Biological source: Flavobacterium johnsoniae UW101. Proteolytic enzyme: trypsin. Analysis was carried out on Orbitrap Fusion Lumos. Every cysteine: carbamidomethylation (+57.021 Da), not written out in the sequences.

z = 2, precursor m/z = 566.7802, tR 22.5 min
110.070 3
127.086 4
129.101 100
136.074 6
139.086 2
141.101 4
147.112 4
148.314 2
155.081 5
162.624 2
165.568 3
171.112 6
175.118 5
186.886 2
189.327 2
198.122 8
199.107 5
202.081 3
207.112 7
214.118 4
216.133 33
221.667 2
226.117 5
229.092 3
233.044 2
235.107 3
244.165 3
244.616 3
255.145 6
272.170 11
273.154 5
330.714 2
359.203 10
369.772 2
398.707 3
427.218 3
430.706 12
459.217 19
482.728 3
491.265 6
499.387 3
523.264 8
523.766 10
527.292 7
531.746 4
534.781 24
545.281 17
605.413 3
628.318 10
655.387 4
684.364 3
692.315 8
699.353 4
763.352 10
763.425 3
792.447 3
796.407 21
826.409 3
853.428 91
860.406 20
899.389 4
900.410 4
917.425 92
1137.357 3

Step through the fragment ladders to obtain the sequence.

The precursor m/z of 566.7802 at charge 2+ translates to a neutral mass of 1131.546 Da.

y fragments, read from the C-terminus, starting with one water and one proton (19.018):
y1 175.118: +156.100 = R
y2 272.170: +97.052 = P
y3 359.203: +87.033 = S
y4 545.281: +186.078 = W
y5 692.315: +147.034 = M(+15.99)
y6 763.352: +71.037 = A
y7 860.406: +97.054 = P
y8 917.425: +57.019 = G
The gap from the last y ion to the whole peptide (MH+) is 215.13, which corresponds to perhaps K + S (order unknown)

In the b series, reading runs from the N-terminus and begins at a proton (1.007):
b2 216.133: +215.126 = perhaps K + S (order unknown)
b3 273.154: +57.021 = G

Partial sequence: [215.126]GPAM(ox)WSPR.

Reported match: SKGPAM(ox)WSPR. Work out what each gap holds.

- SK: calculated 215.127, observed 215.126
Calculated mass 1131.550 Da; observed 1131.546 Da.

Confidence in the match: high, 99%
Peak labels: 917.425 y8 | 853.428 y8-CH4SO | 216.133 b2 | 534.781 prec-CH4SO++ | 796.407 y7-CH4SO | 860.406 y7 | 459.217 y8++ | 545.281 y4 | 430.706 y7++ | 272.170 y2 | 763.352 y6 | 359.203 y3 | 523.766 y9++ M+1 | 628.318 y5-CH4SO | 523.264 y9++ | 692.315 y5 | 198.122 b2-H2O | 491.265 y9-CH4SO++ | 255.145 b3-H2O | 175.118 y1 | 226.117 int. GPA | 273.154 b3 | 155.081 int. GP | 199.107 b2-NH3 | 699.353 y6-CH4SO | 127.086 int. GP-CO | 398.707 y7-CH4SO++ | 427.218 y8-CH4SO++